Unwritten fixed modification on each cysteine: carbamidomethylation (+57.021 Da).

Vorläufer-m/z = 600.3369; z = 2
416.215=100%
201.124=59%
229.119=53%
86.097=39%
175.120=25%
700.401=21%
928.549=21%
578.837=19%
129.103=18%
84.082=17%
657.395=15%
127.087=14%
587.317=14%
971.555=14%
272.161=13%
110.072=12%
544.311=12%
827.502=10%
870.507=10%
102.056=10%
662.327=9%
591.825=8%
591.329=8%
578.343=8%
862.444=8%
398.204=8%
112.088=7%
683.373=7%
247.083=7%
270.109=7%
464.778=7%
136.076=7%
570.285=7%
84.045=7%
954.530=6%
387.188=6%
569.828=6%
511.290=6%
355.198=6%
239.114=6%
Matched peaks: y(4) at 416.215; y(5) at 587.317; y(6) at 700.401; y(8) at 870.507; y(9) at 971.555; b(2) at 229.119; b(4) at 387.188; y(1)-H2O at 129.103; y(4)-H2O at 398.204; y(5)-NH3 at 570.285; y(6)-NH3 at 683.373; y(9)-NH3 at 954.530; a(2) at 201.124; p-H2O++ at 591.329; p-NH3++ at 591.825; internal-PGD at 270.109; internal-TGI at 272.161; immonium E-H2O at 84.045; immonium K-NH3 at 84.082; immonium L/I at 86.097; immonium E at 102.056
Proposed sequence: VETGIIK[Carbamyl]PGDK
Certainty: 90%
Mods: carbamylation on K7 | Share of listed intensity explained: 68% | Backbone bonds with an ion: 6 of 10 | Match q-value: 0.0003 | From protein: Elongation factor 1-alpha (tuf, Q6LXI1)

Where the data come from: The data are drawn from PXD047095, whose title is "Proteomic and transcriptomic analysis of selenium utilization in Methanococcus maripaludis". Origin (species): Methanococcus maripaludis. The sample: strain: JJ (DSM 2067); genome: CP026606; material: cells; medium: McSe medium. The protease used was trypsin. Fragment spectra were generated by HCD and measured on Q Exactive.